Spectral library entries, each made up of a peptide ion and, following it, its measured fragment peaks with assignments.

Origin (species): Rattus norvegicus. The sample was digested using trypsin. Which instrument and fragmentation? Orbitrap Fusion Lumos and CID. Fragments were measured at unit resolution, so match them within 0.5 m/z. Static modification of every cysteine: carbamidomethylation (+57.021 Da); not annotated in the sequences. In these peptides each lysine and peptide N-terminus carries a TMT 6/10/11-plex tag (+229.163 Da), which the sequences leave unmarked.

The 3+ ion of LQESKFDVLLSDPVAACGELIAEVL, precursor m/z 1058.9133
654.2 / 79
703.6 / 144 = b8(2+)
760.2 / 271 = b9(2+)
761.0 / 82
800.6 / 42
816.9 / 446 = b10(2+)
817.7 / 60
840.7 / 61
851.6 / 57
860.3 / 386 = b11(2+)
861.2 / 75
878.3 / 199
910.1 / 70
916.0 / 745
917.7 / 766 = b12(2+)
918.6 / 197
939.7 / 483
951.0 / 48
963.6 / 39
969.1 / 47
976.9 / 84
982.8 / 400
993.2 / 46
1003.5 / 72 = y9
1004.4 / 61
1006.4 / 48
1009.7 / 82
1015.8 / 999 = b14(2+)
1016.6 / 132
1017.2 / 54
1018.0 / 40
1024.6 / 57
1032.6 / 40
1034.9 / 44
1038.5 / 44
1041.4 / 62
1042.4 / 70
1043.6 / 55
1044.8 / 46 = b5
1074.6 / 40 = y10
1087.0 / 251 = b16(2+)
1087.7 / 142
1112.3 / 51
1145.5 / 107 = y11
1146.5 / 46 = y11 iso1
1167.1 / 118 = b17(2+)
1167.8 / 54
1213.0 / 55
1260.1 / 50
1260.7 / 49
1315.9 / 40
1316.9 / 150
1341.8 / 131 = y13
1342.8 / 145
1343.8 / 49
1373.4 / 244
1408.8 / 60
1409.5 / 51
1456.8 / 86 = y14
1457.9 / 41 = y14 iso1
1473.4 / 100
1543.8 / 60 = y15
1544.7 / 68 = y15 iso1
1545.7 / 43
Match confidence: firm, 99%

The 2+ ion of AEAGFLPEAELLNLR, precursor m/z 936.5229
313.3 / 110
340.2 / 131
367.2 / 176
463.3 / 182
559.1 / 313
628.3 / 121 = y5
630.8 / 289
640.5 / 133
641.5 / 207
642.9 / 155
674.3 / 127
691.5 / 376
705.2 / 425 = b5
760.0 / 111
763.1 / 156
771.6 / 158
787.2 / 114
789.6 / 249
800.0 / 148
804.1 / 189
805.4 / 248
806.6 / 390
808.5 / 257
817.0 / 420
818.5 / 743 = b6
819.6 / 186 = b6 iso1
829.7 / 340
832.2 / 108
834.8 / 121
857.4 / 303
858.8 / 186
872.6 / 117
878.9 / 252
888.4 / 188
890.2 / 247
895.7 / 190
900.3 / 118
916.0 / 996
917.4 / 238
918.3 / 360
921.6 / 131
924.1 / 331
940.2 / 197
972.9 / 160
1048.2 / 221
1054.7 / 999 = y9
1071.0 / 408
1075.8 / 237
1097.6 / 108 = b9-18
1111.6 / 154
1115.5 / 163
1117.0 / 182
1175.3 / 160
1181.2 / 129
1230.2 / 290
1244.6 / 364 = b10
1246.1 / 164
1343.5 / 211
1371.9 / 269 = y12
1385.5 / 136
1585.1 / 140 = b13
1600.4 / 209
1716.7 / 241
1718.1 / 117
Match confidence: firm, 98%